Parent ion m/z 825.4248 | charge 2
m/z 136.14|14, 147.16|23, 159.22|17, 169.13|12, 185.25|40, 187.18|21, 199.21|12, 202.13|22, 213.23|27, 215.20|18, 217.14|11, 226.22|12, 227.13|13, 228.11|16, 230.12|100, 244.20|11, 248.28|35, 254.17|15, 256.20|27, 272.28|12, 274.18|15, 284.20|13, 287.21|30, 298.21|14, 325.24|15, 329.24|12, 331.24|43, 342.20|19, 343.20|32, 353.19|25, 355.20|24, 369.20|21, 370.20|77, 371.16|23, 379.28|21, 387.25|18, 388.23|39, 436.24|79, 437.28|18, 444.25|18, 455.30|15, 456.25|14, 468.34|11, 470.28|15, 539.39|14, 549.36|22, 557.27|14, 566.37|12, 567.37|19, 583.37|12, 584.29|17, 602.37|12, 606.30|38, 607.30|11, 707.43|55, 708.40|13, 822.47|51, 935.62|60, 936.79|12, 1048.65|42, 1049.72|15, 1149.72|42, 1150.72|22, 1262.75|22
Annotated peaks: 147.16 is y1, 248.28 is y2, 379.28 is y3, 436.24 is y4, 549.36 is y5, 606.30 is y6, 707.43 is y7, 822.47 is y8, 935.62 is y9, 468.34 is y9++, 1048.65 is y10, 1149.72 is y11, 1262.75 is y12, 230.12 is b2, 287.21 is b3, 388.23 is b4, 602.37 is b6, 370.20 is b4-H2O, 584.29 is b6-H2O, 202.13 is a2, 437.28 is y4 isotope, 607.30 is y6 isotope, 708.40 is y7 isotope, 936.79 is y9 isotope, 1049.72 is y10 isotope, 1150.72 is y11 isotope
Rank 1: NDGTLTIIDTGIGMTK
P(correct): 0.99
Elemental formula: C69H120N18O26S; Bonds covered: 14 of 15; Neutral mass: 1648.835 Da

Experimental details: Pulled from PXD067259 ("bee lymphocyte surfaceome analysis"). Source organism: Apis mellifera. The digesting enzyme was trypsin. Peptides were fragmented with HCD and the spectra were recorded on Orbitrap Exploris 240. Low-resolution MS/MS; allow 0.5 m/z on fragment masses.